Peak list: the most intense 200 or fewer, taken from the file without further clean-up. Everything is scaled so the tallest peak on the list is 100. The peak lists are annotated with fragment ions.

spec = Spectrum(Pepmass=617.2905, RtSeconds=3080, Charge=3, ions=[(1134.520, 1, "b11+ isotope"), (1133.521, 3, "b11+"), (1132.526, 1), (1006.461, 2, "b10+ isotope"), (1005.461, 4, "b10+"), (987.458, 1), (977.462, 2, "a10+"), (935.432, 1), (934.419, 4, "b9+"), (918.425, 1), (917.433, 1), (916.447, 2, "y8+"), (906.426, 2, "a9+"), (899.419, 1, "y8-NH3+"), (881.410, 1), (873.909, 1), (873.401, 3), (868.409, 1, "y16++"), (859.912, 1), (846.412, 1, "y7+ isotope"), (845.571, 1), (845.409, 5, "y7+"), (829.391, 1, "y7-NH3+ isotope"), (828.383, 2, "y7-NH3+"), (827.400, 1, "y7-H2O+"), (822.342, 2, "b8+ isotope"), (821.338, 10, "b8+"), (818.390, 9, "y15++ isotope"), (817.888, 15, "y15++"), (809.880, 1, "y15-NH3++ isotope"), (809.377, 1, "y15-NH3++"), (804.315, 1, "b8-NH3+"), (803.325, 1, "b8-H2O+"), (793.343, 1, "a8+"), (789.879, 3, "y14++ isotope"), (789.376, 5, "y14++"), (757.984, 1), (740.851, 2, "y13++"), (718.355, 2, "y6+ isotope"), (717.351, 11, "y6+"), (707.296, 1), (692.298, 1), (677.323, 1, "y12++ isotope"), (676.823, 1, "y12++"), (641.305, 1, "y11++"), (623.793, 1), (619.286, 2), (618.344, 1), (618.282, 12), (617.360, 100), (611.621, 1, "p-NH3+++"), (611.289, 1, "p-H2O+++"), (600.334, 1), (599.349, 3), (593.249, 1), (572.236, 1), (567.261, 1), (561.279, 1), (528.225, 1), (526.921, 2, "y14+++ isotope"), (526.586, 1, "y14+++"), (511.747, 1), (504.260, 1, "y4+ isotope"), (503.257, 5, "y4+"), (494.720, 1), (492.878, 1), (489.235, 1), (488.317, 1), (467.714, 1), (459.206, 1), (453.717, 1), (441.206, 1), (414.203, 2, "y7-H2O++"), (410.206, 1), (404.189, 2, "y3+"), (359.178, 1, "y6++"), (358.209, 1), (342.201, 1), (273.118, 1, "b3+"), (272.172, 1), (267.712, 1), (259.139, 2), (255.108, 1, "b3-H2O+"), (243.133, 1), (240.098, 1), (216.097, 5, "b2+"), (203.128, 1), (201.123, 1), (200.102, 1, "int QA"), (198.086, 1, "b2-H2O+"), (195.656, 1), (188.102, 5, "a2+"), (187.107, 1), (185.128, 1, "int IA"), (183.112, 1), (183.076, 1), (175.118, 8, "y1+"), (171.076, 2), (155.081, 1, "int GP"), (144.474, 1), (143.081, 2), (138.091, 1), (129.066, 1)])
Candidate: NTGPQATEIAQVDVNDR + a sodium ion in place of a proton (+21.982 Da) (site open) 90%

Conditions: organism=Nitrososphaera viennensis EN76. Sample conditions: strain: EN76; material: membrane protein complex (ammonia monooxygenase band); treatment: DSSO cross-linking; medium: freshwater medium with ammonium chloride and pyruvate, continuous culture; extract: DDM membrane extract, BN-PAGE band 7. Digestion was done with trypsin. Setup: Q Exactive HF, HCD.